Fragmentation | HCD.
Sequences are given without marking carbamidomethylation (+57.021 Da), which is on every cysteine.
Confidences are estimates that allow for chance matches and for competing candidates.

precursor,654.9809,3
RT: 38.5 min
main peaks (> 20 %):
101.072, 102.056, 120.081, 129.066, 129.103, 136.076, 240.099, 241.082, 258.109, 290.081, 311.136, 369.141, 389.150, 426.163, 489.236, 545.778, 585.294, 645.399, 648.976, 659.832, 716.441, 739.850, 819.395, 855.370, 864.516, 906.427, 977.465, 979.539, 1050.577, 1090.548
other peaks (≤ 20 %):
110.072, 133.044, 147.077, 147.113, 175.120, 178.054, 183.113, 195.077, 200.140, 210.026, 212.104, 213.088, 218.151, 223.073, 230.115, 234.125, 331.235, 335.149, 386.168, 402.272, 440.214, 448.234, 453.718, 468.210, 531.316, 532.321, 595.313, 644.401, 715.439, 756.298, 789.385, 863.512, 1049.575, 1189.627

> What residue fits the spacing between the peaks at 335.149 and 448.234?
The step is 113.085; leucine or isoleucine (L/I) has residue mass 113.084 and matches it.

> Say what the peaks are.
175.120 y1+ +R, 335.149 y2+ +C, 448.234 y3+ +L, 585.294 y4+ +H, 819.395 y6+ +YA, 906.427 y7+ +S, 453.718 y7++, 977.465 y8+ +A, 489.236 y8++, 1090.548 y9+ +I, 545.778 y9++, 1189.627 y10+ +V, 595.313 y10++, 659.832 y11++ +E, 739.850 y12++ +C, 789.385 y13++ +V, 258.109 b2+ +QE, 386.168 b3+ +Q, 240.099 b2-H2O+, 241.082 b2-NH3+, 369.141 b3-NH3+, 468.210 b4-NH3+, 756.298 b6-H2O+, 855.370 b7-H2O+, 101.072 a1+, 230.115 a2+, 648.976 p-H2O+++, 290.081 internal-CE, 389.150 internal-VCE, 102.056 imm(E), 110.072 imm(H), 133.044 imm(C(cam)), 136.076 imm(Y)

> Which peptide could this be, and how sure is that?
{"QEQVCEVIASYAHLCR": "confident, 99%"}

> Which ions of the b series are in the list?
b2 and b3.